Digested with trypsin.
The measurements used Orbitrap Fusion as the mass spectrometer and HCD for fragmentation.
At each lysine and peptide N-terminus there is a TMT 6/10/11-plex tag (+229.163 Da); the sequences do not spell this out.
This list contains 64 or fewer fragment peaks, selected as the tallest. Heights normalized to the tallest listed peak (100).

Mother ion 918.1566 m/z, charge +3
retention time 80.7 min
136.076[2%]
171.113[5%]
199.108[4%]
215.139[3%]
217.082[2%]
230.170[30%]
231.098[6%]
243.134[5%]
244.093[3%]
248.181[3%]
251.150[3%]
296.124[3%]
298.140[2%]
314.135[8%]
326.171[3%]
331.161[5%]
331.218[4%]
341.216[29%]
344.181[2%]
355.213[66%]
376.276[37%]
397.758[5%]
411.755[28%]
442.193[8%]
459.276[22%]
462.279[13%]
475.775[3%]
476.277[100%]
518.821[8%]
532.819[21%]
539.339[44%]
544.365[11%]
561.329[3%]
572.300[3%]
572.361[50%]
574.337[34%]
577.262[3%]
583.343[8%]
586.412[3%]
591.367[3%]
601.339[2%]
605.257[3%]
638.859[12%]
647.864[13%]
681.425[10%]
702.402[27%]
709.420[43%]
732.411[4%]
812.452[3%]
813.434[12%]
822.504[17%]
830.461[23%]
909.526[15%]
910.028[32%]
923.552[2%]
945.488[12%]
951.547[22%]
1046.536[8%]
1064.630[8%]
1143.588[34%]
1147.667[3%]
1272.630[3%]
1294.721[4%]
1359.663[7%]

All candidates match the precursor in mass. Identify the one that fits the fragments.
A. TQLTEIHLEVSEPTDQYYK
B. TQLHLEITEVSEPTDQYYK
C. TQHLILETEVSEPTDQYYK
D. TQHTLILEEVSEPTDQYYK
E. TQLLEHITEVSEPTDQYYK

B, i.e. TQLHLEITEVSEPTDQYYK. Matched b and y ions: 16 for A, 24 for B, 21 for C, 18 for D and 20 for E.

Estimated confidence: near certain, 99%
Assignments: 136.076 is Imm-Y | 171.113 is internal PT-CO | 199.108 is internal PT | 215.139 is internal IT | 217.082 is internal SE | 230.170 is tag ion | 231.098 is internal TE | 243.134 is internal LE | 244.093 is internal DQ | 251.150 is internal LH | 296.124 is internal SEP-H2O | 314.135 is internal SEP | 326.171 is internal EIT-H2O | 331.218 is b1 | 344.181 is internal EIT | 355.213 is b4++ | 376.276 is y1 | 411.755 is b5++ | 442.193 is internal PTDQ | 459.276 is b2 | 476.277 is b6++ | 532.819 is b7++ | 539.339 is y2 | 544.365 is a3 | 572.300 is y7++ | 572.361 is b3 | 574.337 is b8-H2O++ | 583.343 is b8++ | 605.257 is internal PTDQY | 638.859 is b9-H2O++ | 647.864 is b9++ | 681.425 is a4 | 702.402 is y3 | 709.420 is b4 | 812.452 is y4-H2O | 813.434 is y4-NH3 | 822.504 is b5 | 830.461 is y4 | 923.552 is a6 | 945.488 is y5 | 951.547 is b6 | 1046.536 is y6 | 1064.630 is b7 | 1143.588 is y7 | 1147.667 is b8-H2O | 1272.630 is y8 | 1294.721 is b9 | 1359.663 is y9